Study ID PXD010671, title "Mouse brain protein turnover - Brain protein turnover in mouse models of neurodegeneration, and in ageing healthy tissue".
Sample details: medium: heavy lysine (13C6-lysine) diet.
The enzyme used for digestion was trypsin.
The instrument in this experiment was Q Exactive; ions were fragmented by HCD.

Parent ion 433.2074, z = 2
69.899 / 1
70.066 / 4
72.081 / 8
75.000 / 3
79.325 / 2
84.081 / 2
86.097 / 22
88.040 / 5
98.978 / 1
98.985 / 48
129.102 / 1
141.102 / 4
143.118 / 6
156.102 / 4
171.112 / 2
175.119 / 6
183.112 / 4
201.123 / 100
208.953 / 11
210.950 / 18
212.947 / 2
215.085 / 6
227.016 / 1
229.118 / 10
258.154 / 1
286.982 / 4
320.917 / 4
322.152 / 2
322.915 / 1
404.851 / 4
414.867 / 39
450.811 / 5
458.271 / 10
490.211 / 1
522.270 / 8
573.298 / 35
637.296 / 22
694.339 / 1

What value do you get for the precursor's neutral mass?
Subtract 1.00728 from the m/z and multiply the result by 2: 864.400 Da.

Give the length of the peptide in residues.
7 residues long.

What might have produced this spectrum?
DIDSLM[Oxidation]R - fairly high, 95%

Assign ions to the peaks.
a2 = 201.123 | y5-CH4SO = 573.298 | imm. L/I = 86.097 | y5 = 637.296 | y4-CH4SO = 458.271 | b2 = 229.118 | y4 = 522.270 | y1 = 175.119 | a1 = 88.040 | y2 = 322.152 | y2-CH4SO = 258.154